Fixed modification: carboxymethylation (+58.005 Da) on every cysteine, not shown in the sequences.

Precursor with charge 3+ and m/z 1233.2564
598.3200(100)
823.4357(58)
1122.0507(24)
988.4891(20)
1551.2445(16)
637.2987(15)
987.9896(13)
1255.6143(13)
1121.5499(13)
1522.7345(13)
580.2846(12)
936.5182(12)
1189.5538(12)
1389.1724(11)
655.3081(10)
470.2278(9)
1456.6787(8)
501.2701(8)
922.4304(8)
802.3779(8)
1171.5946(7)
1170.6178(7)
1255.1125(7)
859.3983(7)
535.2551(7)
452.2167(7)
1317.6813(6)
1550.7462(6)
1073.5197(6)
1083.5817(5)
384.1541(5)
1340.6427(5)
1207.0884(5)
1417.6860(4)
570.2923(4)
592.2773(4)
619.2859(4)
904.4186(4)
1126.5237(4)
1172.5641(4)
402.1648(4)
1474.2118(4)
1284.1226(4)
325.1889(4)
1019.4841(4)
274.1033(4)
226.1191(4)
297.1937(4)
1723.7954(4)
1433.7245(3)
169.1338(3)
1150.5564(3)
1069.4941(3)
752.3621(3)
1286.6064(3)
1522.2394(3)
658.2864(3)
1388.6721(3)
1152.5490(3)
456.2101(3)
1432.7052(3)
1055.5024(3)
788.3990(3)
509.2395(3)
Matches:
1. TGDAGPVGPP[Oxidation]GPP[Oxidation]GPP[Oxidation]GPP[Oxidation]GPPSGGFDFSFLPQPPQEK: 40%
Neutral mass: 3696.747 Da
Fragment ions: 501.2701 y(4), 598.3200 y(5) +P, 823.4357 y(7) +PQ, 936.5182 y(8) +L, 1083.5817 y(9) +F, 1170.6178 y(10) +S, 1317.6813 y(11) +F, 1432.7052 y(12) +D, 987.9896 y(18)^2+, 1121.5499 y(21)^2+ +PP[Oxidation]G, 1255.1125 y(24)^2+ +PP[Oxidation]G, 1388.6721 y(27)^2+ +PP[Oxidation]G, 1522.2394 y(30)^2+ +PP[Oxidation]G, 1550.7462 y(31)^2+ +G, 274.1033 b(3) +TGD, 402.1648 b(5) +AG, 655.3081 b(8) +PVG, 752.3621 b(9) +P, 922.4304 b(11) +P[Oxidation]G, 1019.4841 b(12) +P, 1189.5538 b(14) +P[Oxidation]G, 1286.6064 b(15) +P, 1456.6787 b(17) +P[Oxidation]G, 1723.7954 b(20) +PP[Oxidation]G, 384.1541 b(5)-H2O, 637.2987 b(8)-H2O, 904.4186 b(11)-H2O, 226.1191 internal-PQ, 325.1889 internal-AGPV, 452.2167 internal-PPQE, 509.2395 internal-P[Oxidation]GPPSG, 535.2551 internal-PP[Oxidation]GPP[Oxidation]G, 988.4891 y(18)^2+ isotope, 1122.0507 y(21)^2+ isotope, 1255.6143 y(24)^2+ isotope, 1551.2445 y(31)^2+ isotope

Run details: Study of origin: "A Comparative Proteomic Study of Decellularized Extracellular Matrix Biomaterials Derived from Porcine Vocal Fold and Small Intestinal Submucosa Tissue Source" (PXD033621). The sample was prepared from Sus scrofa. The study compares the proteomes of decellularized extracellular matrix (dECM) biomaterials from two porcine tissue sources. Native vocal fold tissue, vocal fold dECM, and a commercial small intestinal submucosa dECM were each analysed in six runs. Sample conditions: material: vocal fold; treatment: decellularized. Digest: trypsin. The instrument in this experiment was Orbitrap Fusion.